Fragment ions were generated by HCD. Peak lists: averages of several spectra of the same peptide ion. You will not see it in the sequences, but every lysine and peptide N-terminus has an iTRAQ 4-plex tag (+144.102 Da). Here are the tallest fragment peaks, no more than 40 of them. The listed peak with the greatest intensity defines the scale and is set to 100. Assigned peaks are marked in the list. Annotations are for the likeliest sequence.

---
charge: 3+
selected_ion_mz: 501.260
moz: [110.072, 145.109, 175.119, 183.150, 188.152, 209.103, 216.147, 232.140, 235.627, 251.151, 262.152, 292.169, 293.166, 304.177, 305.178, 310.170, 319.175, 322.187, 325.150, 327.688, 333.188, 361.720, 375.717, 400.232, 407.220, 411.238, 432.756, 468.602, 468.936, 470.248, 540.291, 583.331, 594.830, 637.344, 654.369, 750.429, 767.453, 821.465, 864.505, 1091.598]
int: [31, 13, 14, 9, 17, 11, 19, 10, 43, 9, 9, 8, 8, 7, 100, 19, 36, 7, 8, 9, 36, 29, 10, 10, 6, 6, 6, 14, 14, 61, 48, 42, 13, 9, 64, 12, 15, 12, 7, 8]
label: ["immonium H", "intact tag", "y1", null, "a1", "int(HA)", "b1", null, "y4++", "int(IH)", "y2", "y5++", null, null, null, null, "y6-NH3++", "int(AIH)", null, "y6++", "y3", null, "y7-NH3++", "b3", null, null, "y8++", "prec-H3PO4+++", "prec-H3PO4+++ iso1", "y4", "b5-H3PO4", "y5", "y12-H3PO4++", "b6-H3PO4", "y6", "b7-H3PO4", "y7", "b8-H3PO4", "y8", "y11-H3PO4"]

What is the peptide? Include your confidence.
APSAS(+79.97)PLAIHASR, almost certain

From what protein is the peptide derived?
MICAL-like protein 1 (Micall1, Q8BGT6), residues 492 to 504.

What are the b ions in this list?
b1 and b3.

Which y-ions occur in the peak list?
y1, y2, y3, y4, y5, y6, y7 and y8.